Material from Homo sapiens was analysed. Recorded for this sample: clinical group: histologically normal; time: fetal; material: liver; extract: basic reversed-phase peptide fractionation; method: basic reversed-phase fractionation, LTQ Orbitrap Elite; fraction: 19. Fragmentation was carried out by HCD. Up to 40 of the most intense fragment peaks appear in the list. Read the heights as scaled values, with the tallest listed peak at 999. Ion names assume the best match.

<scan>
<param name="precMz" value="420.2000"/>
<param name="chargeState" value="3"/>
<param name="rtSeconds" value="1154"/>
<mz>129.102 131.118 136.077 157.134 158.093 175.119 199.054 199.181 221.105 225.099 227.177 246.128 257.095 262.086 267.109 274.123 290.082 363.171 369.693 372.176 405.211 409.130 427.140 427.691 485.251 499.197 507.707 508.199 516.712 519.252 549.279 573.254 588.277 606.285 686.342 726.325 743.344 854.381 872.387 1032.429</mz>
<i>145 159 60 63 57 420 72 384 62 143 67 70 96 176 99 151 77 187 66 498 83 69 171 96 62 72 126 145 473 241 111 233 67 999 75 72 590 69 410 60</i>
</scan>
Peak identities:
mz,ion
158.093,y1-NH3
175.119,y1
199.181,a2
225.099,HS internal
227.177,b2
246.128,LC(cam)-CO internal
262.086,C(cam)E-CO internal
267.109,EH internal
274.123,LC(cam) internal
290.082,C(cam)E internal
363.171,y6-H2O++
372.176,y6++
405.211,y3
409.130,C(cam)EH-H2O internal
427.140,C(cam)EH internal
427.691,b7++
507.707,y8-H2O++
508.199,y8-NH3++
516.712,y8++
519.252,y4
573.254,y9++
588.277,y5-H2O
606.285,y5
726.325,y6-NH3
743.344,y6
854.381,b7
872.387,y7
Interpretation: ILC(cam)EHSNTER (confidence 99%)
Modifications: carbamidomethylation on C3 | Calculated monoisotopic mass: 1257.5772 Da | Mass error: +0.8 ppm | Explained intensity: 85% | Bond coverage: 8 of 9 | Species: Homo sapiens | Precursor neutral mass: 1257.578 Da